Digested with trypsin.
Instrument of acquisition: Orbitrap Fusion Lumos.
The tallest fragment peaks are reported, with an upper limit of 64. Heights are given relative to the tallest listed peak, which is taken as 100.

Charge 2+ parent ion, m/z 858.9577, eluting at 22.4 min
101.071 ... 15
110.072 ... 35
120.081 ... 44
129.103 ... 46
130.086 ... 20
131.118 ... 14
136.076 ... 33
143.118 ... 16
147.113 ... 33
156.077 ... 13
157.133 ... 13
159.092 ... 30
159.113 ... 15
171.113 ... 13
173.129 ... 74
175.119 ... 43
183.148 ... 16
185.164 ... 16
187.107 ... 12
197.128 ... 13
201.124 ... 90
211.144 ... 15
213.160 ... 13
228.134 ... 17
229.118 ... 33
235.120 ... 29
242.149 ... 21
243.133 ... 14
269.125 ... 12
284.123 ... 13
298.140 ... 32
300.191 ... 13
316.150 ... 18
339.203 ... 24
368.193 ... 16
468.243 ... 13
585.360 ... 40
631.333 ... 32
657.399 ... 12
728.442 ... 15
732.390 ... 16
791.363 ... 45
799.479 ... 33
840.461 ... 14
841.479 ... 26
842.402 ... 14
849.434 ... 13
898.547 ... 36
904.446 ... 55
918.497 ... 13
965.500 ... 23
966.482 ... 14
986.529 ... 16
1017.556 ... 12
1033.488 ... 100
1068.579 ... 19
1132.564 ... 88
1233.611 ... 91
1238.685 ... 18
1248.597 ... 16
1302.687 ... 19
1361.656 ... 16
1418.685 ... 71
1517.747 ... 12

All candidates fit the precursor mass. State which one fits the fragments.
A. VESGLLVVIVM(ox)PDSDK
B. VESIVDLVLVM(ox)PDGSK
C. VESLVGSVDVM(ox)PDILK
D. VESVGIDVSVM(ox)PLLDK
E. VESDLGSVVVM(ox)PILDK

Chosen: D (VESVGIDVSVM(ox)PLLDK).

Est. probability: 99%
Annotated peaks: a2 at 201.124, b11 at 1132.564, y1-H2O at 129.103, y5 at 585.360, b2 at 229.118, y1 at 147.113, b3-H2O at 298.140, y1-NH3 at 130.086, y12 at 1302.687, b3 at 316.150, y6 at 732.390, y8 at 918.497, y9 at 1017.556